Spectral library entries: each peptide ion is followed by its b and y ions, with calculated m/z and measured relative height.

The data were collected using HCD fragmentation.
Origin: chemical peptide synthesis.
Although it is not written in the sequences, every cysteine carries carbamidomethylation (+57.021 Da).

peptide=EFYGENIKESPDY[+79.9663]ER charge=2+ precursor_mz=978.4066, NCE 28
175.119 (160) (y1)
277.118 (180) (b2)
547.191 (380) (y3)
552.224 (50) (y8++)
626.246 (60) (b5)
665.787 (70) (y10++)
740.289 (90) (b6)
758.819 (350) (y12++)
759.271 (709) (y5)
840.351 (639) (y13++)
846.303 (899) (y6)
853.373 (230) (b7)
913.885 (210) (y14++)
975.346 (380) (y7)
1103.441 (999) (y8)
1110.510 (270) (b9)
1197.542 (90) (b10)
1216.525 (200) (y9)
1330.568 (180) (y10)
1409.622 (60) (b12)

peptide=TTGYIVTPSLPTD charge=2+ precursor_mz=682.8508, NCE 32
134.045 (40) (y1)
203.103 (60) (b2)
235.092 (160) (y2)
260.124 (40) (b3)
332.145 (999) (y3)
423.187 (120) (b4)
445.229 (70) (y4)
536.271 (100) (b5)
629.314 (150) (y6)
635.340 (40) (b6)
730.362 (110) (y7)
736.388 (70) (b7)
1033.556 (40) (b10)

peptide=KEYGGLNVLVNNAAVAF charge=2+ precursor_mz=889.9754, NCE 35
166.086 (661) (y1)
237.123 (526) (y2)
258.145 (95) (b2)
421.208 (95) (b3)
431.227 (149) (b8++)
478.230 (54) (b4)
487.769 (149) (b9++)
535.251 (67) (b5)
537.303 (189) (b10++)
594.325 (189) (b11++)
648.335 (230) (b6)
651.346 (567) (b12++)
686.865 (999) (b13++)
762.378 (230) (b7)
861.446 (594) (b8)
974.531 (513) (b9)
1073.599 (405) (b10)
1187.642 (135) (b11)
1443.759 (54) (b14)

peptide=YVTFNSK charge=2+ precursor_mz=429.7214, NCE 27
147.113 (30) (y1)
234.145 (80) (y2)
263.139 (170) (b2)
348.188 (170) (y3)
364.187 (10) (b3)
495.256 (100) (y4)
596.304 (999) (y5)
695.372 (160) (y6)

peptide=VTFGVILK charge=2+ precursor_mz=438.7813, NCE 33
147.113 (270) (y1)
201.123 (370) (b2)
260.197 (490) (y2)
338.723 (40) (y6++)
373.281 (330) (y3)
389.247 (270) (y7++)
405.213 (260) (b4)
472.349 (90) (y4)
529.371 (569) (y5)
676.439 (999) (y6)
777.487 (659) (y7)

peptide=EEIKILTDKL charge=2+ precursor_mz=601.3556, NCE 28
132.102 (210) (y1)
259.092 (999) (b2)
260.197 (689) (y2)
372.177 (230) (b3)
375.224 (240) (y3)
415.771 (180) (y7++)
472.313 (619) (y8++)
476.271 (539) (y4)
500.271 (140) (b4)
535.808 (490) (b9++)
536.834 (110) (y9++)
589.356 (629) (y5)
613.356 (420) (b5)
702.440 (739) (y6)
726.440 (360) (b6)
827.487 (140) (b7)
830.535 (729) (y7)
942.514 (569) (b8)
943.619 (440) (y8)
1072.661 (40) (y9)

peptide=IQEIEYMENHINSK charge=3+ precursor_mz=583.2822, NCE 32
147.113 (480) (y1)
234.145 (799) (y2)
242.150 (999) (b2)
348.188 (480) (y3)
371.193 (460) (b3)
461.272 (300) (y4)
486.732 (180) (y8++)
568.264 (400) (y9++)
598.331 (240) (y5)
632.785 (220) (y10++)
689.327 (180) (y11++)
712.374 (290) (y6)
753.848 (60) (y12++)
801.367 (60) (b13++)
841.416 (370) (y7)
972.457 (390) (y8)
1135.520 (290) (y9)
1264.563 (240) (y10)

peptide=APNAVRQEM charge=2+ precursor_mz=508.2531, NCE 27
150.058 (70) (y1)
169.097 (110) (b2)
283.140 (80) (b3)
354.177 (90) (b4)
424.208 (20) (y7++)
433.728 (120) (b8++)
453.246 (30) (b5)
472.735 (999) (y8++)
563.261 (160) (y4)
609.347 (30) (b6)
662.329 (240) (y5)
733.366 (250) (y6)
737.405 (30) (b7)
847.409 (509) (y7)
866.448 (50) (b8)
944.462 (50) (y8)